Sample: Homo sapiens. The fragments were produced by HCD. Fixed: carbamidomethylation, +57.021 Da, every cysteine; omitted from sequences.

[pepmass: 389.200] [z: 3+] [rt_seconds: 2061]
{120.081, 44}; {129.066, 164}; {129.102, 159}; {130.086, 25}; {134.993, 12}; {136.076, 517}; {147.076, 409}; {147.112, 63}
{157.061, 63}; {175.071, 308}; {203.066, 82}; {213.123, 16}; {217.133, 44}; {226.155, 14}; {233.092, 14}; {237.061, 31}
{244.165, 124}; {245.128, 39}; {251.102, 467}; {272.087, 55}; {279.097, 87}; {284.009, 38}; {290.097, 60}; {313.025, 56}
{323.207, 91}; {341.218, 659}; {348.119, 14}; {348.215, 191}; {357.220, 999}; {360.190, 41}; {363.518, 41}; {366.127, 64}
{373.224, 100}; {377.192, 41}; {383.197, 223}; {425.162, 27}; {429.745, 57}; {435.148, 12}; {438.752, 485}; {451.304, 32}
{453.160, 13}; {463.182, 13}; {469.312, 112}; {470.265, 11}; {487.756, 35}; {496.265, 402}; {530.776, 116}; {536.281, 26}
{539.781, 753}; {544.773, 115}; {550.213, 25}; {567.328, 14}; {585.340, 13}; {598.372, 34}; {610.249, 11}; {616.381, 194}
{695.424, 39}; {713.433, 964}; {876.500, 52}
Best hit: SSDYPFKPPK
Probability: 99%
Modified residues: none | Elemental formula: C55H80N12O16 | Backbone bonds with an ion: 9 of 9 | Protein match: Ubiquitin-conjugating enzyme E2 E3 (UBE2E3, Q969T4) | Taxon: Homo sapiens
Explained peaks:
ion	m/z
y1	147.112
y2	244.165
y3	341.218
y4	469.312
y5	616.381
y6	713.433
y6(2+)	357.220
y7	876.500
y7(2+)	438.752
y8(2+)	496.265
y9(2+)	539.781
y9(3+)	360.190
b2	175.071
b3	290.097
b4	453.160
b5	550.213
y1-H2O	129.102
y1-NH3	130.086
y2-H2O	226.155
y3-H2O	323.207
y4-H2O	451.304
y8-NH3(2+)	487.756
y9-H2O(2+)	530.776
b2-H2O	157.061
b3-H2O	272.087
b4-H2O	435.148
a2	147.076
precursor-H2O(3+)	383.197
internal-SD	203.066
internal-PF-CO	217.133
internal-PF	245.128
internal-DY-CO	251.102
internal-DY	279.097
internal-SDY-H2O	348.119
internal-SDY	366.127
internal-PFK	373.224
internal-SDYP	463.182
internal-PFKPP	567.328
immonium F	120.081
immonium Y	136.076